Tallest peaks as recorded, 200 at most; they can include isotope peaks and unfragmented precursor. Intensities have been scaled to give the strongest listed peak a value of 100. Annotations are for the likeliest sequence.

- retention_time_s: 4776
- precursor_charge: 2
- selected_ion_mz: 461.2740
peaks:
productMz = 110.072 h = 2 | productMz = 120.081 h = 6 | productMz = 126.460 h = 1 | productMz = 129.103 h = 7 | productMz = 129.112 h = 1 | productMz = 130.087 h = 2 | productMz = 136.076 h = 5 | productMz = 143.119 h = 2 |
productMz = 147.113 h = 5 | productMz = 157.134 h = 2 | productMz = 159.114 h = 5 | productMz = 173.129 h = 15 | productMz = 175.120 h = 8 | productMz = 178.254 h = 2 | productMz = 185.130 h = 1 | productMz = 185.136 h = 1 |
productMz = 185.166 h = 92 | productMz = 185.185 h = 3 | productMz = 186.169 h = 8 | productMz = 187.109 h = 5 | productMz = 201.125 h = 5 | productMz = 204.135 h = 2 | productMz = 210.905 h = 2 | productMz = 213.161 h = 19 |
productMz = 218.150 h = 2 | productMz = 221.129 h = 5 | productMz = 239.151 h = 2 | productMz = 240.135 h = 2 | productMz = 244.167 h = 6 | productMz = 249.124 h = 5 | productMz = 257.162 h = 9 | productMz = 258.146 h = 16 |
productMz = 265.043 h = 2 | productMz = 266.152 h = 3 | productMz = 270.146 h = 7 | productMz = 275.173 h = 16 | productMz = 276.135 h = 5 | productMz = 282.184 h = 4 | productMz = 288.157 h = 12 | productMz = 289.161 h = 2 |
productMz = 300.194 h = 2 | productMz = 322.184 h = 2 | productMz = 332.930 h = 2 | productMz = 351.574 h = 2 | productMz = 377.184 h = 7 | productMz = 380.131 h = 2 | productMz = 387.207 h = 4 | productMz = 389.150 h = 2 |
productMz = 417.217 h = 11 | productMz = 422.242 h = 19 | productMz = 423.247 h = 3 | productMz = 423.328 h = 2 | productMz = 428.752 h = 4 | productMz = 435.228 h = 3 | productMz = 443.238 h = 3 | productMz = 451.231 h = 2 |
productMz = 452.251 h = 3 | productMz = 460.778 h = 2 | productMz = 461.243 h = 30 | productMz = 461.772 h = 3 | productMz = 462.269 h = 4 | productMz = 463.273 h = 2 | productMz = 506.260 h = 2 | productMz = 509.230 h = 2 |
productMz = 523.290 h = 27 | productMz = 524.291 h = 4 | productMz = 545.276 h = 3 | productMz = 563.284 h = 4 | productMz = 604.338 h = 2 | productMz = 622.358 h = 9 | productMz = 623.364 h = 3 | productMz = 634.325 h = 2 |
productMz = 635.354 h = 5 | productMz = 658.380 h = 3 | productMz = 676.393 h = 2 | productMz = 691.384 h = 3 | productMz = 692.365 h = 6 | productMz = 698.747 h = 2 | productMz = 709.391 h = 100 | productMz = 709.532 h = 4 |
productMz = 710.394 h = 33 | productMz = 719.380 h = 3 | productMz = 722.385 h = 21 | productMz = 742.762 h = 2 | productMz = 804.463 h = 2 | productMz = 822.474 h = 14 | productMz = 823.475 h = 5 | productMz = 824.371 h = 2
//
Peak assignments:
  147.11 y1 +K
  275.17 y2 +Q
  422.24 y3 +F
  523.29 y4 +T
  622.36 y5 +V
  709.39 y6 +S
  822.47 y7 +I
  213.16 b2 +VI
  300.19 b3 +S
  129.10 y1-H2O
  130.09 y1-NH3
  257.16 y2-H2O
  258.15 y2-NH3
  506.26 y4-NH3
  691.38 y6-H2O
  692.37 y6-NH3
  804.46 y7-H2O
  282.18 b3-H2O
  185.17 a2
  159.11 int(SV-CO)
  173.13 int(IS-CO)
  187.11 int(SV)
  201.13 int(IS)
  221.13 int(TF-CO)
  249.12 int(TF)
  270.15 int(SVT-H2O)
  276.14 int(FQ)
  288.16 int(SVT)
  377.18 int(TFQ)
  435.23 int(SVTF)
  120.08 immonium F
  186.17 a2 iso1
  289.16 int(SVT) iso1
  423.25 y3 iso1
  524.29 y4 iso1
  623.36 y5 iso1
  710.39 y6 iso1
  823.48 y7 iso1
Peptide: VISVTFQK
Estimated confidence: 0.99
Other contenders: none
Modifications: none | Molecular formula: C43H72N10O12 | Calculated monoisotopic mass: 920.5331 Da | Cleavages seen: 7 of 7 | Protein's organism: Caenorhabditis elegans | Order not shown by the fragments: none

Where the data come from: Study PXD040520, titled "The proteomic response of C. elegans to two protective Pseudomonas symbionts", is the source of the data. Material from Caenorhabditis elegans was analysed. The study asks how two protective Pseudomonas isolates from the natural C. elegans microbiota change the host proteome. Wild-type worms were raised on peptone-free medium plates with lawns of P. lurida MYb11, P. fluorescens MYb115 or the control E. coli OP50, and were harvested as young adults, with four biological replicates per diet. Sample details: material: whole body; genotype: wild type; treatment: Pseudomonas lurida MYb11; time: 12 h post L4 (young adult); medium: peptone-free medium plates. The digest was prepared with trypsin. Measured on Orbitrap Fusion Lumos (HCD).